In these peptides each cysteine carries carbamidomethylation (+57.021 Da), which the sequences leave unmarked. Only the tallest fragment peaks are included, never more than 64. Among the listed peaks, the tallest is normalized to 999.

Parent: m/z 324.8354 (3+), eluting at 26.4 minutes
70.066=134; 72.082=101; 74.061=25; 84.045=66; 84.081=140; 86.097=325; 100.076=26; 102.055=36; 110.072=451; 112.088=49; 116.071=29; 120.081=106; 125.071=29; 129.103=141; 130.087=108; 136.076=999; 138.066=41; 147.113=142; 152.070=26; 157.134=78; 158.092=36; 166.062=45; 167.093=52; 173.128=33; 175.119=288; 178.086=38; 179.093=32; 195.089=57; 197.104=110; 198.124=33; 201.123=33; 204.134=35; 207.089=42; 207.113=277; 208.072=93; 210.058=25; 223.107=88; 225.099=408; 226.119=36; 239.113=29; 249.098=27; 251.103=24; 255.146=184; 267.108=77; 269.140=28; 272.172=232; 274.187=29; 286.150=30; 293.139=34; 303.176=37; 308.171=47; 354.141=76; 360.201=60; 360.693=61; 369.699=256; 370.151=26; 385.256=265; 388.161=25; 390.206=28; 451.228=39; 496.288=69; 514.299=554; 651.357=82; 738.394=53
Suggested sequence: AYSHELPR
Chance of being right: 99%
Molecular formula: C43H65N13O13 | Theoretical neutral mass: 971.4825 Da | Precursor error: +1.9 ppm | Share of listed intensity explained: 75% | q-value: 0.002 | Species: Caenorhabditis elegans | Termini: one end was not made by the enzyme | Order not fixed by the main ion series: none
Fragment matches:
70.066=134 "immonium P"; 72.082=101 "?"; 74.061=25 "?"; 84.045=66 "immonium E-H2O"; 84.081=140 "?"; 86.097=325 "immonium L/I"; 100.076=26 "?"; 102.055=36 "immonium E"; 110.072=451 "immonium H"; 112.088=49 "immonium R-NH3"; 116.071=29 "?"; 120.081=106 "?"; 125.071=29 "?"; 129.103=141 "?"; 130.087=108 "?"; 136.076=999 "immonium Y"; 138.066=41 "?"; 147.113=142 "?"; 152.070=26 "?"; 157.134=78 "?"; 158.092=36 "y1-NH3"; 166.062=45 "?"; 167.093=52 "?"; 173.128=33 "?"; 175.119=288 "y1"; 178.086=38 "?"; 179.093=32 "?"; 195.089=57 "?"; 197.104=110 "internal SH-CO"; 198.124=33 "?"; 201.123=33 "?"; 204.134=35 "?"; 207.089=42 "internal SH-H2O"; 207.113=277 "a2"; 208.072=93 "?"; 210.058=25 "?"; 223.107=88 "internal YS-CO"; 225.099=408 "internal SH"; 226.119=36 "?"; 239.113=29 "internal HE-CO"; 249.098=27 "internal HE-H2O"; 251.103=24 "internal YS"; 255.146=184 "y2-NH3"; 267.108=77 "internal HE"; 269.140=28 "?"; 272.172=232 "y2"; 274.187=29 "?"; 286.150=30 "?"; 293.139=34 "?"; 303.176=37 "?"; 308.171=47 "?"; 354.141=76 "internal SHE"; 360.201=60 "?"; 360.693=61 "y6-H2O^2+"; 369.699=256 "y6^2+"; 370.151=26 "internal YSH-H2O"; 385.256=265 "y3"; 388.161=25 "internal YSH"; 390.206=28 "?"; 451.228=39 "y7^2+"; 496.288=69 "y4-H2O"; 514.299=554 "y4"; 651.357=82 "y5"; 738.394=53 "y6"

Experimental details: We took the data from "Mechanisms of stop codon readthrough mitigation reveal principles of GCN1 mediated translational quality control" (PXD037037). The study's record names Caenorhabditis elegans and Homo sapiens. Digestion enzyme: trypsin. Fragmentation was carried out by HCD, with Q Exactive HF as the instrument.